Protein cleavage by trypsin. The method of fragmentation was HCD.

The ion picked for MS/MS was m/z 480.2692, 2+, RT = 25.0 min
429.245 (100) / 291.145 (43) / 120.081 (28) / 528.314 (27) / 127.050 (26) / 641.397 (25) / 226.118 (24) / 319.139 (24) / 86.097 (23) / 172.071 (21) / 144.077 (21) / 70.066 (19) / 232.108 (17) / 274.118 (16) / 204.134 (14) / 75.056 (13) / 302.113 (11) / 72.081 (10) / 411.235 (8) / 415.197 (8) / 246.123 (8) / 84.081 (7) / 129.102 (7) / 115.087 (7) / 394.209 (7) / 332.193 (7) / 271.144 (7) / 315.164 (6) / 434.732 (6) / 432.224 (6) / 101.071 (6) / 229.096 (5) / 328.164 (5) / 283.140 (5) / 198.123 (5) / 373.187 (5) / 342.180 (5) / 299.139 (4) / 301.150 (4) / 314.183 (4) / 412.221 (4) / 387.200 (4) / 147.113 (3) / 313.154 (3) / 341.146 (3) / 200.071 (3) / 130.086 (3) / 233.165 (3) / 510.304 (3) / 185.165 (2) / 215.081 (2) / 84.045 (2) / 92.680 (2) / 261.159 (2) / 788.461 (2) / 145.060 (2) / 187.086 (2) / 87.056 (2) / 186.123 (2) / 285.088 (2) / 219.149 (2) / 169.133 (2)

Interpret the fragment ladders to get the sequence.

The precursor at m/z 480.2692 with charge 2+ has a neutral mass of 958.524 Da.

y series, read from the C-terminus, starting from water plus a proton (19.018):
y1 147.113: +128.095 = K
y2 204.134: +57.021 = G
y3 332.193: +128.059 = Q
y4 429.245: +97.052 = P
y5 528.314: +99.069 = V
y6 641.397: +113.083 = L/I
y7 788.461: +147.064 = F
Last y -> MH+ (whole peptide): 171.07 = N with the terminal +57.02

Take a proton (1.007) as the start and read the b series from the N-terminus:
b1 172.071: +171.064 = N with the terminal +57.02
b2 319.139: +147.068 = F
b3 432.224: +113.085 = L/I

[Carbamidomethyl]-NFLVPQGK, calculated mass 958.524 Da, is the peptide that was matched. The steps do not tell L from I, so the letters chosen there are not shown by the ladders.

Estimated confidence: high, 85%
Annotated peaks: y4 (429.245), a2 (291.145), imm F (120.081), y5 (528.314), y6 (641.397), int(PQ) (226.118), b2 (319.139), imm L/I (86.097), b1 (172.071), a1 (144.077), imm P (70.066), y2 (204.134), b2-NH3 (302.113), imm V (72.081), y4-H2O (411.235), b3-NH3 (415.197), imm K-NH3 (84.081), y1-H2O (129.102), y3 (332.193), y3-NH3 (315.164), b3 (432.224), imm Q (101.071), int(PQG) (283.140), int(PQ-CO) (198.123), y3-H2O (314.183), y4-NH3 (412.221), y1 (147.113), y1-NH3 (130.086), int(FL-CO) (233.165), imm Q-NH3 (84.045), int(FL) (261.159), y7 (788.461), imm N (87.056), y2-H2O (186.123)